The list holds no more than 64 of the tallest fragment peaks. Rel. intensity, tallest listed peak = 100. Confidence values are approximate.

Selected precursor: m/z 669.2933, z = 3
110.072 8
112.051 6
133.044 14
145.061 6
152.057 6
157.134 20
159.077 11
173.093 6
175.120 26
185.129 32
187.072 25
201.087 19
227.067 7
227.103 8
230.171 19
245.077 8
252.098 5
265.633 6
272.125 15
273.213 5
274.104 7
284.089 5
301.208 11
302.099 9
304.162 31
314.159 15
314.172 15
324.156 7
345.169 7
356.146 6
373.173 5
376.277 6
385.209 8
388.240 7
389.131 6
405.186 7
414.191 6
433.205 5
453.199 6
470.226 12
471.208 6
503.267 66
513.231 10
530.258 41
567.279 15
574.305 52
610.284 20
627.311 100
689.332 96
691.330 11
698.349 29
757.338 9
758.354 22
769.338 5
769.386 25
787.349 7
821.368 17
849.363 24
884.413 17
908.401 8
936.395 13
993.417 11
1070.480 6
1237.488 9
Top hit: [+229.1629]-ASDAN[+0.9840]C[+57.0215]SGEDAAPPEER
Est. probability: 0.99
Modifications: a TMT 6/10/11-plex tag on the N-terminus, deamidation on N5 and carbamidomethylation on C6
Source protein: Metallophosphoesterase 1 (Mppe1, Q80XL7)
Taxon: Mus musculus
Observed mass: 2004.858 Da
Peak labels:
m/z 133.044: immonium C(cam)
m/z 145.061: int SG
m/z 159.077: int DA-28
m/z 175.120: y1
m/z 187.072: int DA
m/z 227.067: int ED-18
m/z 227.103: int PE
m/z 230.171: whole tag
m/z 245.077: int ED
m/z 265.633: y4^2+
m/z 273.213: a1
m/z 274.104: int SDA
m/z 301.208: b1
m/z 302.099: int DAN[+0.9840]
m/z 304.162: y2
m/z 314.159: y5^2+
m/z 324.156: int PPE
m/z 356.146: int PEE
m/z 388.240: b2
m/z 389.131: int SDAN[+0.9840]
m/z 433.205: y3
m/z 453.199: int PPEE
m/z 503.267: b3
m/z 513.231: y4-17
m/z 530.258: y4
m/z 574.305: b4
m/z 610.284: y5-17
m/z 627.311: y5
m/z 689.332: b5
m/z 698.349: y6
m/z 769.386: y7
m/z 821.368: a6
m/z 849.363: b6
m/z 884.413: y8
m/z 908.401: a7
m/z 936.395: b7
m/z 993.417: b8
m/z 1070.480: y10
m/z 1237.488: b10

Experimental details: The material is from Mus musculus. Recorded for this sample: strain: C57BL/6J; material: pancreatic islets.